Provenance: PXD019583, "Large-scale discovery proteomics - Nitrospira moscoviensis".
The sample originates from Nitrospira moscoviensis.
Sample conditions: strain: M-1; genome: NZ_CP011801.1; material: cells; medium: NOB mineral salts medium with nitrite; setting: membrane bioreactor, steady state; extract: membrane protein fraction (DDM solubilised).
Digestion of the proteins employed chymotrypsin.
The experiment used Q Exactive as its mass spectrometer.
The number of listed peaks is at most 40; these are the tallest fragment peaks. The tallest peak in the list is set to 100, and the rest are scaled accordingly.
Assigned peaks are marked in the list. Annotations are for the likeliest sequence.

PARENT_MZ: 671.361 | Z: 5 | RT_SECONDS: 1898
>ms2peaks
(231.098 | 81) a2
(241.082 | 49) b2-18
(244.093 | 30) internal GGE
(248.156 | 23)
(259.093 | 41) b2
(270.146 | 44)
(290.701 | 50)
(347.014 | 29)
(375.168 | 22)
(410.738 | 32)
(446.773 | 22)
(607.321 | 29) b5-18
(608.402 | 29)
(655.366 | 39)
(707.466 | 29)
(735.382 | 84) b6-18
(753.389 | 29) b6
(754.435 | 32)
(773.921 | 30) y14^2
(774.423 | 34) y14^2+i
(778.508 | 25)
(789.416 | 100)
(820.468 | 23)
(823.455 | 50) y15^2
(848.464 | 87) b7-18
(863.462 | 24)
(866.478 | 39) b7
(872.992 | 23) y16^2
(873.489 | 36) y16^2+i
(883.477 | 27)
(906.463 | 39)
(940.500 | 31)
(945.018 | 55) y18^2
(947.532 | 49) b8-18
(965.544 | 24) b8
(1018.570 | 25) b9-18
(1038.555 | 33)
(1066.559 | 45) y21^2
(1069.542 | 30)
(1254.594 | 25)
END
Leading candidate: EEPIRQIVANAGGEGSVVVEKVRADKNVNAGF
Probability correct: 90%
Close rivals: none close
Modified residues: none
Calculated mass: 3351.7535 Da
Explained intensity: 54%
Bond coverage: 9 of 31
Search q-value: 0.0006
Protein match: Chaperonin GroEL (groEL, A0A0K2G9S5)
Location: 446-477
Organism: Nitrospira moscoviensis
Observed mass: 3351.769 Da
Stretches of unproven order: P3-Q6, A9-A11, G12-E14, G15-S16, V19-F32